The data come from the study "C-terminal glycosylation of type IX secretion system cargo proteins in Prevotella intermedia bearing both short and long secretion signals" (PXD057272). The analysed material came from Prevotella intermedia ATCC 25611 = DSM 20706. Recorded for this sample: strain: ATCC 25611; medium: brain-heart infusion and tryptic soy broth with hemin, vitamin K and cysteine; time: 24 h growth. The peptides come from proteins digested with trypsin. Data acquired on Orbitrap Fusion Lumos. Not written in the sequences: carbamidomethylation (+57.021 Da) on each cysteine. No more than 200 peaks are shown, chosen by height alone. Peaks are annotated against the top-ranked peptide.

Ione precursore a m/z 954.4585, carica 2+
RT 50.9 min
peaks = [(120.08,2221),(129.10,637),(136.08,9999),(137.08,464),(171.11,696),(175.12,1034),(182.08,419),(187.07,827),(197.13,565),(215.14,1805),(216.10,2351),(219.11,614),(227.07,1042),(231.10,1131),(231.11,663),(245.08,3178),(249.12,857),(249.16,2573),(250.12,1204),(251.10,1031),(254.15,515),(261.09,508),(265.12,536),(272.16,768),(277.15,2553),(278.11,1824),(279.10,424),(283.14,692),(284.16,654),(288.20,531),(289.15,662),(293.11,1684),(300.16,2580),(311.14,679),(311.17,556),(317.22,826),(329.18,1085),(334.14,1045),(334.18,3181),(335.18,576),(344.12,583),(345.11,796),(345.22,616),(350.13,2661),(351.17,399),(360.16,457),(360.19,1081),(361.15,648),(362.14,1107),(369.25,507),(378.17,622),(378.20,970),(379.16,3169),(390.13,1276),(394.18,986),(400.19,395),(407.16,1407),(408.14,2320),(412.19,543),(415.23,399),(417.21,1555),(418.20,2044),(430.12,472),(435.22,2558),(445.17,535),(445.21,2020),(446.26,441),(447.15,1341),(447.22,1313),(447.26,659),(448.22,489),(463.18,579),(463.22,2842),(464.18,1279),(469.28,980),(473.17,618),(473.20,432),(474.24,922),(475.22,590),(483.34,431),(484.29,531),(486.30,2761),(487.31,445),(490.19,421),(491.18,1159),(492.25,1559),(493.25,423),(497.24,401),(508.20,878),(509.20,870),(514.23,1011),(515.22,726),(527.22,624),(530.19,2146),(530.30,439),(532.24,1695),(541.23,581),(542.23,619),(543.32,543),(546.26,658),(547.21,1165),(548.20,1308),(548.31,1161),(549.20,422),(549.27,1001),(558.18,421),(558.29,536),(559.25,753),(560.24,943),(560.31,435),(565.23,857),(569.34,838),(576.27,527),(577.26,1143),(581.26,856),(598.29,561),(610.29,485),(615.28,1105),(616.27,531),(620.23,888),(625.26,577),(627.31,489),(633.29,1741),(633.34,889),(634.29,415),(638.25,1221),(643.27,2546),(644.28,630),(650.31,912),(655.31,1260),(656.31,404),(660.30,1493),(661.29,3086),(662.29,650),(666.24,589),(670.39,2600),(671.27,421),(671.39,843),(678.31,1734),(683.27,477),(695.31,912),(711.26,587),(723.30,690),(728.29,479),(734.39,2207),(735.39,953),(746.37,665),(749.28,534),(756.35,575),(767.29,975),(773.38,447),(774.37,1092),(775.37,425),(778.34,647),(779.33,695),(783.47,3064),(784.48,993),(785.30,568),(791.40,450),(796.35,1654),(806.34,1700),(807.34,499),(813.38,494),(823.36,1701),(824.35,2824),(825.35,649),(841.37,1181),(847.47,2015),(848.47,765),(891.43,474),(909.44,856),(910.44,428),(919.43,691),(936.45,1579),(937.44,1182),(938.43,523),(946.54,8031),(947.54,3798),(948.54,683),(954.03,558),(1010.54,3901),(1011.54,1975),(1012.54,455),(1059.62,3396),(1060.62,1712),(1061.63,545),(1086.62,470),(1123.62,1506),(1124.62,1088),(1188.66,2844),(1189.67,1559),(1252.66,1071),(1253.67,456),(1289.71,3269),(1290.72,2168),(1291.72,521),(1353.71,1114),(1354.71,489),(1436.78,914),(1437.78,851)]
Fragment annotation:
ion	m/z
y1 +R	175.12
y2 +L	288.20
y4 +PT	486.30
y5 +M[Oxidation]	633.34
y6 +T	734.39
y7 +I	847.47
y8 +Y	1010.54
y9 +I	1123.62
y10 +E	1252.66
y11 +T	1353.71
b2 +ED	245.08
b3 +Y	408.14
b6 +FTE	785.30
y4-NH3	469.28
y5-CH4SO	569.34
y6-CH4SO	670.39
y7-CH4SO	783.47
y7-H2O++	415.23
y8-CH4SO	946.54
y9-CH4SO	1059.62
y10-CH4SO	1188.66
y11-CH4SO	1289.71
y12-CH4SO	1436.78
b2-H2O	227.07
b3-H2O	390.13
b5-H2O	638.25
b6-H2O	767.29
int(FTE-H2O)	360.16
int(YIT-H2O)	360.19
int(FTE)	378.17
int(YIT)	378.20
int(YFT-H2O)	394.18
int(YFT)	412.19
int(DYFT)	527.22
int(YFTE)	541.23
immonium F	120.08
immonium Y	136.08
immonium Y M+1	137.08
y4 M+1	487.31
y6-CH4SO M+1	671.39
y6 M+1	735.39
y7-CH4SO M+1	784.48
y7 M+1	848.47
y8-CH4SO M+1	947.54
y8-CH4SO M+2	948.54
y8 M+1	1011.54
y8 M+2	1012.54
y9-CH4SO M+1	1060.62
y9-CH4SO M+2	1061.63
y9 M+1	1124.62
y10-CH4SO M+1	1189.67
y10 M+1	1253.67
y11-CH4SO M+1	1290.72
y11-CH4SO M+2	1291.72
y11 M+1	1354.71
y12-CH4SO M+1	1437.78
First choice: EDYFTEIYITM[Oxidation]PTLR
Match probability: 99%
Other candidates: none in contention
Modified residues: oxidation on M11
Formula: C87H130N18O28S
Precursor mass error: +0.1 ppm
Explained intensity: 39%
Backbone bonds with an ion: 12 of 14
Source protein: Putative auto-transporter adhesin head GIN domain-containing protein (CTM53_05775, A0AAJ3VF56)
Observed mass: 1906.902 Da